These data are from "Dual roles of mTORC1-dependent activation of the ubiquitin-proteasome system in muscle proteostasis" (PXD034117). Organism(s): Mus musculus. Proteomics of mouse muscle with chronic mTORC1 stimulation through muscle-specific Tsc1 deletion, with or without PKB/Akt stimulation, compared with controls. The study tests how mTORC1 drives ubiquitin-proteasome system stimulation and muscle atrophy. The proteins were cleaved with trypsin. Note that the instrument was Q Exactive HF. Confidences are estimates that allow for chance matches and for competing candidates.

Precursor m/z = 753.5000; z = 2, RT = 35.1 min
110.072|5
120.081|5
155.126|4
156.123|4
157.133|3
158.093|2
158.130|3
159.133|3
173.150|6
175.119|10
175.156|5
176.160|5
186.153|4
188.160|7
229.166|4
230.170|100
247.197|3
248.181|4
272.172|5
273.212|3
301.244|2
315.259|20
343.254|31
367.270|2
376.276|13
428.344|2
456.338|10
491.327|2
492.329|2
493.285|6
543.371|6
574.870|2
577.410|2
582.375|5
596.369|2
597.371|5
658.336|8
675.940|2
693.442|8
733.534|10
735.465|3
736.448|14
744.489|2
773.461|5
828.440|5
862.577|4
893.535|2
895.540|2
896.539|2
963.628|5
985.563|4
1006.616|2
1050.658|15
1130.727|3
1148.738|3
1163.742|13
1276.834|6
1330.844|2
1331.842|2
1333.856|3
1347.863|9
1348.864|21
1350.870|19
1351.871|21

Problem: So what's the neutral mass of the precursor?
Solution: The expression (m/z − 1.00728) × 2 evaluates to 1504.985 Da.

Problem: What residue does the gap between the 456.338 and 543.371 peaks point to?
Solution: The gap comes to 87.033. The residue that fits is serine (S), residue mass 87.032.

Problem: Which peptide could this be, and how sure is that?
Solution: (tmt)-IISTEK(tmt)K(tmt)
Match confidence: 99%

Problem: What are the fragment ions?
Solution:
230.170  intact tag
315.259  a1
343.254  b1
376.276  y1
428.344  a2
456.338  b2
543.371  b3
582.375  y6++
733.534  y2
744.489  prec-H2O++
773.461  b5
862.577  y3
963.628  y4
1050.658  y5
1130.727  b6
1163.742  y6

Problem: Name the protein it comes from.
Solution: Titin (Ttn, A2ASS6), residues 5526 to 5532.